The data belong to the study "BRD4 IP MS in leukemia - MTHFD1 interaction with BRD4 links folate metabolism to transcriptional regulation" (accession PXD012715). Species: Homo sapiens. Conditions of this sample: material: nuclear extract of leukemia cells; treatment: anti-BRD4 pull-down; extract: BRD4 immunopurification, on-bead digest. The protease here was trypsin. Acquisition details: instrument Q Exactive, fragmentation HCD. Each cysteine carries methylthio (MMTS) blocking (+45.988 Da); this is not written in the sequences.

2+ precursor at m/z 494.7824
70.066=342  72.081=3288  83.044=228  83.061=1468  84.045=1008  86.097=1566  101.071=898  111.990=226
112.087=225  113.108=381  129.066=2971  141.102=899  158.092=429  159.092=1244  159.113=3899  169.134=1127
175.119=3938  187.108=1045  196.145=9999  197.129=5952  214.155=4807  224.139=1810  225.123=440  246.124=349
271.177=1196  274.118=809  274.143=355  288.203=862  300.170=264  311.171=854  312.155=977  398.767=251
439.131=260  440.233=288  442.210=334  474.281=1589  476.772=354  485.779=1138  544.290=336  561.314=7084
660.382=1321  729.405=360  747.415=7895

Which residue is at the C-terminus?
Arginine, i.e. R.

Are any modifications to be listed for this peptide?
Negative.

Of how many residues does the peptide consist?
Residues: 8.

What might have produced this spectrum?
QISVSWLR
Assignment confidence: 99%

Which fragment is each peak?
* 72.081 = immonium V
* 84.045 = immonium Q-NH3
* 86.097 = immonium L/I
* 101.071 = a1
* 112.087 = immonium R-NH3
* 158.092 = y1-NH3
* 159.092 = immonium W
* 159.113 = internal-SV-CO
* 175.119 = y1
* 187.108 = internal-SV
* 214.155 = a2
* 224.139 = b2-H2O
* 225.123 = b2-NH3
* 246.124 = internal-SW-CO
* 271.177 = y2-NH3
* 274.118 = internal-SW
* 288.203 = y2
* 300.170 = internal-WL
* 311.171 = b3-H2O
* 312.155 = b3-NH3
* 474.281 = y3
* 485.779 = precursor-H2O++
* 544.290 = y4-NH3
* 561.314 = y4
* 660.382 = y5
* 729.405 = y6-H2O
* 747.415 = y6

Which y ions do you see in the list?
y1, y2, y3, y4, y5 and y6.

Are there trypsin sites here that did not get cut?
Count: 0.

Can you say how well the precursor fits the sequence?
Compared with the calculated m/z (494.7824), the error amounts to +0.1 ppm.

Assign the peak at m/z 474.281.
Ion: y3. m/z: 474.281. Corresponds to the last 3 residues (WLR), charge 1+.